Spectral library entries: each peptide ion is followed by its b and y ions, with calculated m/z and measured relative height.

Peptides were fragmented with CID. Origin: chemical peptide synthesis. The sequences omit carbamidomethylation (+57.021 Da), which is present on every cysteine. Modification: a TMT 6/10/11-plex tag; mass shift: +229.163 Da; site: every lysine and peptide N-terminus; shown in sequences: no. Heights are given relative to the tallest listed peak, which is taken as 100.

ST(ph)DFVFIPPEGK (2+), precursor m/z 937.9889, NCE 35
- 376.276	9 y1
- 433.297	5 y2
- 498.216	3 b2
- 562.340	3 y3
- 613.243	9 b3
- 659.393	5 y4
- 756.445	100 y5
- 760.312	7 b4
- 779.891	2 y11++
- 859.380	19 b5
- 869.529	11 y6
- 1006.448	12 b6
- 1016.598	14 y7
- 1115.666	5 y8
- 1119.532	51 b7
- 1262.735	8 y9
- 1377.762	7 y10
- 1499.702	1 b11

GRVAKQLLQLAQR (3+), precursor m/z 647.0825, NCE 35
- 287.192	3 b1
- 303.178	3 y2
- 364.724	2 y6++
- 374.215	5 y3
- 443.293	9 b2
- 485.296	23 y8++
- 485.832	11 b5++
- 487.299	11 y4
- 542.361	8 b3
- 549.861	28 b6++
- 606.403	20 b7++
- 613.398	8 b4
- 615.357	56 y5
- 662.945	31 b8++
- 663.925	11 y9++
- 699.443	8 y10++
- 726.974	81 b9++
- 728.441	28 y6
- 748.977	27 y11++
- 783.516	52 b10++
- 819.035	42 b11++
- 827.028	3 y12++
- 841.525	9 y7
- 883.064	100 b12++
- 969.584	6 y8
- 970.656	5 b5

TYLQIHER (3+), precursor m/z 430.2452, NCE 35
- 175.119	12 y1
- 221.114	32 y3++
- 277.656	20 y4++
- 304.162	47 y2
- 331.218	4 b1
- 341.685	6 y5++
- 398.227	4 y6++
- 441.220	100 y3
- 479.759	6 y7++
- 493.287	20 b6++
- 494.281	90 b2
- 554.305	94 y4
- 557.808	14 b7++
- 607.365	69 b3
- 682.363	19 y5
- 735.424	55 b4
- 848.508	13 b5

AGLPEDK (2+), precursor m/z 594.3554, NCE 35
- 301.207	9 b1
- 358.229	27 b2
- 359.203	8 y4++
- 376.276	73 y1
- 444.255	7 y6++
- 471.313	72 b3
- 491.303	15 y2
- 568.366	4 b4
- 620.345	3 y3
- 697.408	13 b5
- 717.398	100 y4
- 812.435	65 b6
- 830.482	13 y5
- 887.504	16 y6

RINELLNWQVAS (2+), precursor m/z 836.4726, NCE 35
- 386.271	2 b1
- 541.830	7 b7++
- 590.293	1 y5
- 613.398	2 b3
- 634.869	12 b8++
- 698.899	100 b9++
- 704.336	8 y6
- 742.441	5 b4
- 748.433	72 b10++
- 783.951	62 b11++
- 817.420	1 y7
- 855.525	3 b5
- 968.609	10 b6
- 1082.652	8 b7
- 1268.731	5 b8
- 1396.790	3 b9

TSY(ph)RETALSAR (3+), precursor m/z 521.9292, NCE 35
- 175.119	46 y1
- 223.640	1 y4++
- 246.156	11 y2
- 259.158	1 y5++
- 309.682	2 y6++
- 331.218	9 b1
- 333.188	46 y3
- 409.194	69 b4++
- 418.250	21 b2
- 446.272	77 y4
- 452.254	12 y8++
- 473.715	60 b5++
- 517.309	78 y5
- 524.239	2 b6++
- 559.758	46 b7++
- 573.769	4 y9++
- 616.300	65 b8++
- 617.285	27 y10++
- 618.357	79 y6
- 659.816	48 b9++
- 661.280	13 b3
- 695.334	100 b10++
- 747.400	39 y7

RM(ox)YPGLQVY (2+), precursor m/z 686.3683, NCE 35
- 281.150	4 y2
- 386.271	4 b1
- 397.215	1 b4++
- 409.208	2 y3
- 425.726	2 b5++
- 482.268	5 b6++
- 533.307	3 b2
- 546.297	61 b7++
- 579.314	2 y5
- 595.831	100 b8++
- 676.366	12 y6
- 696.370	6 b3
- 793.423	1 b4
- 839.430	4 y7
- 850.444	2 b5
- 963.528	7 b6
- 1091.587	7 b7

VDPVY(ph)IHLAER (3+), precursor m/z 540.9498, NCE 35
- 175.119	8 y1
- 304.162	6 y2
- 313.174	22 y5++
- 329.239	7 b1
- 369.716	9 y6++
- 375.199	37 y3
- 444.266	100 b2
- 488.283	60 y4
- 491.231	26 y7++
- 567.283	34 b7++
- 589.292	78 y9++
- 623.825	15 b8++
- 625.342	48 y5
- 640.387	40 b4
- 646.805	3 y10++
- 659.344	6 b9++
- 723.865	27 b10++
- 738.426	16 y6
- 883.416	19 b5
- 981.455	18 y7
- 996.500	21 b6

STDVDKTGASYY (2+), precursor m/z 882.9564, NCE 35
- 317.202	4 b1
- 345.145	1 y2
- 418.250	4 b2
- 509.774	1 y7++
- 533.277	58 b3
- 552.819	11 b6++
- 603.343	10 b7++
- 631.853	15 b8++
- 632.345	11 b4
- 667.372	42 b9++
- 674.335	3 y10++
- 710.888	75 b10++
- 747.372	100 b5
- 792.419	85 b11++
- 1018.541	91 y7
- 1104.630	5 b6
- 1133.568	13 y8
- 1205.678	2 b7
- 1232.636	51 y9
- 1262.699	1 b8
- 1333.736	2 b9
- 1347.663	5 y10
- 1448.711	6 y11